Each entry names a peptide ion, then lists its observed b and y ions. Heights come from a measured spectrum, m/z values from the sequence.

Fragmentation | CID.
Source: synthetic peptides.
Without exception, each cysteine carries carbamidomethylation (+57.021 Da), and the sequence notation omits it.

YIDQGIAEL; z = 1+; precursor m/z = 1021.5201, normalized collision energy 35
'392.182' '60' <b3>
'445.266' '82' <y4>
'502.287' '24' <y5>
'520.240' '67' <b4>
'577.262' '124' <b5>
'630.346' '105' <y6>
'690.346' '359' <b6>
'745.373' '105' <y7>
'761.383' '371' <b7>
'890.425' '1000' <b8>

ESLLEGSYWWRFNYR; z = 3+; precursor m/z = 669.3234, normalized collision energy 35
'217.082' '1' <b2>
'300.150' '4' <y4^2+>
'330.166' '10' <b3>
'338.182' '1' <y2>
'378.201' '15' <y5^2+>
'443.250' '9' <b4>
'452.225' '2' <y3>
'471.241' '24' <y6^2+>
'564.280' '41' <y7^2+>
'572.293' '15' <b5>
'599.294' '6' <y4>
'629.314' '5' <b6>
'645.812' '54' <y8^2+>
'689.328' '52' <y9^2+>
'704.338' '2' <b11^2+>
'717.839' '1000' <y10^2+>
'782.360' '599' <y11^2+>
'834.894' '1' <b13^2+>
'838.902' '178' <y12^2+>
'879.409' '6' <b8>
'895.444' '66' <y13^2+>
'916.426' '1' <b14^2+>
'938.960' '5' <y14^2+>
'941.474' '1' <y6>
'1065.489' '1' <b9>
'1127.553' '3' <y7>
'1251.568' '1' <b10>

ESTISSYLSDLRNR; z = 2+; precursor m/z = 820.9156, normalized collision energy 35
'289.162' '48' <y2>
'318.130' '23' <b3>
'431.214' '17' <b4>
'437.249' '17' <y7^2+>
'445.263' '21' <y3>
'518.246' '13' <b5>
'518.780' '40' <y8^2+>
'558.347' '1000' <y4>
'562.296' '68' <y9^2+>
'605.812' '68' <y10^2+>
'662.354' '79' <y11^2+>
'673.374' '59' <y5>
'712.878' '122' <y12^2+>
'756.394' '776' <y13^2+>
'760.406' '71' <y6>
'768.341' '29' <b7>
'873.490' '47' <y7>
'881.425' '30' <b8>
'968.457' '12' <b9>
'1036.553' '45' <y8>
'1083.484' '113' <b10>
'1123.585' '30' <y9>
'1196.568' '6' <b11>
'1210.617' '44' <y10>
'1323.702' '3' <y11>
'1352.669' '54' <b12>
'1424.749' '1' <y12>
'1466.712' '91' <b13>
'1511.781' '1' <y13>

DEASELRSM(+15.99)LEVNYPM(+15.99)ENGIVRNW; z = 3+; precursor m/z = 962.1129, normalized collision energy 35
'316.114' '12' <b3>
'319.140' '30' <y2>
'344.200' '3' <y5^2+>
'372.711' '4' <y6^2+>
'401.190' '3' <b7^2+>
'403.146' '7' <b4>
'475.241' '262' <y3>
'494.254' '3' <y8^2+>
'518.224' '3' <b9^2+>
'532.189' '18' <b5>
'574.310' '208' <y4>
'616.298' '315' <y10^2+>
'639.288' '113' <b11^2+>
'645.273' '26' <b6>
'687.394' '42' <y5>
'688.822' '169' <b12^2+>
'697.830' '321' <y11^2+>
'744.415' '136' <y6>
'745.843' '174' <b13^2+>
'754.851' '70' <y12^2+>
'801.374' '96' <b7>
'804.385' '186' <y13^2+>
'827.375' '1000' <b14^2+>
'858.458' '106' <y7>
'868.907' '46' <y14^2+>
'888.406' '79' <b8>
'925.449' '82' <y15^2+>
'949.419' '31' <b16^2+>
'987.501' '74' <y8>
'1013.940' '21' <b17^2+>
'1035.441' '66' <b9>
'1042.482' '63' <y17^2+>
'1070.962' '38' <b18^2+>
'1099.472' '62' <b19^2+>
'1120.533' '81' <y18^2+>
'1134.536' '45' <y9>
'1148.525' '134' <b10>
'1156.015' '233' <b20^2+>
'1177.075' '41' <y19^2+>
'1205.549' '387' <b21^2+>
'1231.589' '692' <y10>
'1241.596' '34' <y20^2+>
'1277.568' '149' <b11>
'1283.599' '347' <b22^2+>
'1285.112' '250' <y21^2+>
'1320.631' '33' <y22^2+>
'1340.621' '165' <b23^2+>
'1376.636' '135' <b12>
'1394.652' '94' <y11>
'1490.679' '122' <b13>
'1508.695' '62' <y12>
'1607.763' '17' <y13>
'1653.742' '177' <b14>
'1736.806' '1' <y14>
'1750.795' '1' <b15>
'1897.831' '1' <b16>

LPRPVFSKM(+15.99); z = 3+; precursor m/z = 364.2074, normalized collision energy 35
'166.053' '29' <y1>
'184.126' '3' <b3^2+>
'191.094' '1' <y3^2+>
'211.144' '11' <b2>
'232.653' '7' <b4^2+>
'264.628' '16' <y4^2+>
'282.187' '28' <b5^2+>
'294.148' '7' <y2>
'314.162' '19' <y5^2+>
'355.721' '62' <b6^2+>
'367.245' '1' <b3>
'381.180' '39' <y3>
'399.237' '4' <b7^2+>
'440.739' '66' <y7^2+>
'463.285' '12' <b8^2+>
'464.298' '6' <b4>
'489.266' '1000' <y8^2+>
'528.249' '37' <y4>
'563.366' '29' <b5>
'627.317' '3' <y5>
'710.435' '1' <b6>
'724.370' '4' <y6>
'797.467' '1' <b7>

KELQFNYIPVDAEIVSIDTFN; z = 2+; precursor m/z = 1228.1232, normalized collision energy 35
'371.229' '3' <b3>
'381.177' '4' <y3>
'496.204' '8' <y4>
'499.287' '7' <b4>
'609.288' '8' <y5>
'616.837' '1' <b10^2+>
'646.356' '20' <b5>
'674.351' '2' <b11^2+>
'696.320' '39' <y6>
'709.869' '1' <b12^2+>
'760.399' '22' <b6>
'774.391' '15' <b13^2+>
'795.388' '41' <y7>
'830.933' '10' <b14^2+>
'880.467' '8' <b15^2+>
'908.472' '38' <y8>
'923.462' '94' <b7>
'980.525' '14' <b17^2+>
'1036.546' '1000' <b8>
'1037.515' '579' <y9>
'1088.562' '44' <b19^2+>
'1108.552' '11' <y10>
'1133.599' '11' <b9>
'1162.096' '59' <b20^2+>
'1232.667' '8' <b10>
'1322.647' '3' <y12>
'1347.694' '51' <b11>
'1418.731' '34' <b12>
'1419.700' '382' <y13>
'1532.784' '35' <y14>
'1547.774' '48' <b13>
'1660.858' '73' <b14>
'1695.848' '5' <y15>
'1759.927' '156' <b15>
'1809.891' '6' <y16>
'1846.958' '18' <b16>
'1956.959' '4' <y17>
'1960.043' '25' <b17>

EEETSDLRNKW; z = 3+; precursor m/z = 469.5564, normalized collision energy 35
'167.100' '12' <y2^2+>
'205.097' '11' <y1>
'224.121' '1' <y3^2+>
'259.092' '11' <b2>
'302.172' '38' <y4^2+>
'333.192' '2' <y2>
'358.714' '595' <y5^2+>
'388.135' '7' <b3>
'416.227' '213' <y6^2+>
'447.235' '18' <y3>
'459.743' '970' <y7^2+>
'489.183' '1' <b4>
'510.267' '1000' <y8^2+>
'574.788' '609' <y9^2+>
'603.336' '12' <y4>
'639.310' '5' <y10^2+>
'691.242' '46' <b6>
'716.420' '2' <y5>
'804.326' '1' <b7>
'831.447' '1' <y6>
'918.479' '1' <y7>

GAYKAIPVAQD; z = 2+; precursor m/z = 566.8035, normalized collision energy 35
'246.134' '2' <b5^2+>
'262.103' '44' <y2>
'292.129' '8' <b3>
'333.140' '51' <y3>
'351.203' '8' <b7^2+>
'400.737' '8' <b8^2+>
'420.224' '17' <b4>
'421.243' '4' <y8^2+>
'432.209' '14' <y4>
'436.255' '84' <b9^2+>
'491.261' '96' <b5>
'500.285' '180' <b10^2+>
'502.774' '14' <y9^2+>
'529.262' '844' <y5>
'538.293' '67' <y10^2+>
'604.345' '1000' <b6>
'642.346' '53' <y6>
'701.398' '21' <b7>
'713.383' '30' <y7>
'800.466' '178' <b8>
'841.478' '8' <y8>
'871.504' '117' <b9>
'999.562' '4' <b10>
'1004.541' '2' <y9>

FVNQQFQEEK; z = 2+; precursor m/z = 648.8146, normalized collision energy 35
'247.144' '160' <b2>
'276.155' '105' <y2>
'340.666' '1' <y5^2+>
'361.187' '103' <b3>
'404.695' '16' <y6^2+>
'405.198' '175' <y3>
'468.725' '20' <y7^2+>
'489.246' '97' <b4>
'525.746' '1000' <y8^2+>
'533.257' '244' <y4>
'575.280' '118' <y9^2+>
'617.304' '261' <b5>
'680.325' '498' <y5>
'764.373' '107' <b6>
'808.384' '423' <y6>
'892.431' '133' <b7>
'936.442' '283' <y7>
'1021.474' '87' <b8>
'1050.485' '882' <y8>
'1149.553' '16' <y9>
'1150.516' '101' <b9>

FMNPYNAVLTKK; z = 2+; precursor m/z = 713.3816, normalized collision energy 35
'275.208' '19' <y2>
'279.116' '125' <b2>
'330.226' '4' <y6^2+>
'376.255' '73' <y3>
'387.248' '6' <y7^2+>
'393.159' '138' <b3>
'468.779' '37' <y8^2+>
'489.340' '98' <y4>
'490.212' '24' <b4>
'517.306' '229' <y9^2+>
'574.327' '906' <y10^2+>
'588.408' '65' <y5>
'639.847' '171' <y11^2+>
'640.329' '171' <b11^2+>
'653.275' '38' <b5>
'659.445' '108' <y6>
'767.318' '16' <b6>
'773.488' '107' <y7>
'838.355' '26' <b7>
'936.551' '76' <y8>
'937.424' '84' <b8>
'1033.604' '1000' <y9>
'1050.508' '32' <b9>
'1147.647' '257' <y10>
'1151.555' '27' <b10>
'1278.688' '10' <y11>
'1279.650' '30' <b11>